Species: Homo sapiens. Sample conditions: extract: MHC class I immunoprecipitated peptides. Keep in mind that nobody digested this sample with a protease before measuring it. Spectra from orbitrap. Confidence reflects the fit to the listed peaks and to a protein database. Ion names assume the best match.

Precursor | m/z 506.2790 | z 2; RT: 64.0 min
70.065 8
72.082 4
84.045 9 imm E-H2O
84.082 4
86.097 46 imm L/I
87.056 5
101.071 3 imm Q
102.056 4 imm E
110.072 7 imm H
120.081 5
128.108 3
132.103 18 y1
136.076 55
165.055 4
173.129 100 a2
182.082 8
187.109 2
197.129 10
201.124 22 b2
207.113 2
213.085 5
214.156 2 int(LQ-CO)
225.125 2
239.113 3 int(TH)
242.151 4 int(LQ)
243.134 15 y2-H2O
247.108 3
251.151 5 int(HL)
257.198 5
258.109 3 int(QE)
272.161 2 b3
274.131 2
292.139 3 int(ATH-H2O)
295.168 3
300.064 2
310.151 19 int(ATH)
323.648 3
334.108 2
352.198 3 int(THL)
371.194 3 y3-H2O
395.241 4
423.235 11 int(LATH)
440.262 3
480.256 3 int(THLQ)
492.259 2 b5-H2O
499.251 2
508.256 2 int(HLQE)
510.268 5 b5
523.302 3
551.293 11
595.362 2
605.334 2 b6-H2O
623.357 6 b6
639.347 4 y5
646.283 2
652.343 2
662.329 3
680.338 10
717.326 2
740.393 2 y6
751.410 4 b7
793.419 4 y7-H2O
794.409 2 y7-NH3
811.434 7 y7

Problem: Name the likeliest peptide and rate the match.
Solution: SLATHLQEL
Probability: 99%

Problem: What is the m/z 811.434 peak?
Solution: Ion: y7. m/z: 811.434. Corresponds to the last 7 residues (ATHLQEL), charge 1+.

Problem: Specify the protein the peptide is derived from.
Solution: Bargin (BARGIN, Q6ZT62), residues 285 to 293 (shared; other genes: 1).